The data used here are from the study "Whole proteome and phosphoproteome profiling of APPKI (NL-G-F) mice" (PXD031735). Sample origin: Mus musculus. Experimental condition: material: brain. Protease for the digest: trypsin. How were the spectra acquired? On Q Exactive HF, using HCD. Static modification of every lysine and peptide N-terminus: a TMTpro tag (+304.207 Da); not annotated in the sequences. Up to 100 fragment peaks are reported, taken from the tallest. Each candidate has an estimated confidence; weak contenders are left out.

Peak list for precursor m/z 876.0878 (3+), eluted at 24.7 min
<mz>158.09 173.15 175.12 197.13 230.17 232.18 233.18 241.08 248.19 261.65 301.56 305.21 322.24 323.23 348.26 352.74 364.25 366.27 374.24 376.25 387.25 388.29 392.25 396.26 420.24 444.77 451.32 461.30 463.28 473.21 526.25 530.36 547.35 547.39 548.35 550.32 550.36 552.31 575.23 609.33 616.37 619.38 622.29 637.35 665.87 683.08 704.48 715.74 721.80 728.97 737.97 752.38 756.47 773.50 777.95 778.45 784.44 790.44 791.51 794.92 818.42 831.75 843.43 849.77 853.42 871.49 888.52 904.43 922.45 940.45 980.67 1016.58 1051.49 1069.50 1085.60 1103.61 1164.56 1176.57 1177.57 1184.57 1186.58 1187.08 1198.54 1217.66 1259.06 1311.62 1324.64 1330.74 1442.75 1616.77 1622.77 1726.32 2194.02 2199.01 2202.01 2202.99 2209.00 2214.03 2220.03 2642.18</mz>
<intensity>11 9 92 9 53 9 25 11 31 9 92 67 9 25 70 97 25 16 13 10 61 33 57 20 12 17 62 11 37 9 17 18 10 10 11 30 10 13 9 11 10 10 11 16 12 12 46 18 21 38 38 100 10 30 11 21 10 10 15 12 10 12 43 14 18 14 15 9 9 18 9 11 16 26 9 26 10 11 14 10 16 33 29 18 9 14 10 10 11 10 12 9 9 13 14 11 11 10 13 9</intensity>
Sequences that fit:
1. SASSDTSEELNSQDS[Phospho]PKR [99%]
Chemical formula: C91[13C]14H175N26[15N]4O45P | Precursor mass error: -0.0 ppm | Matched intensity: 47% | Taxon: Mus musculus
What each peak is: 158.09 y1-NH3, 175.12 y1, 305.21 cleaved tag, 352.74 y3 2+, 364.25 a1, 387.25 y4-H3PO4 2+, 392.25 b1, 444.77 y5-H3PO4 2+, 463.28 b2, 530.36 PK internal, 550.32 b3, 552.31 y7-H3PO4 2+, 609.33 y8-H3PO4 2+, 637.35 b4, 665.87 y9-H3PO4 2+, 704.48 y3, 752.38 b5, 773.50 y4-H3PO4, 794.92 y11-H3PO4 2+, 843.43 parent-H3PO4 3+, 853.42 b6, 888.52 y5-H3PO4, 922.45 b7-H2O, 940.45 b7, 1016.58 y6-H3PO4, 1051.49 b8-H2O, 1069.50 b8, 1103.61 y7-H3PO4, 1184.57 y7-NH3, 1198.54 b9, 1217.66 y8-H3PO4, 1311.62 b10, 1330.74 y9-H3PO4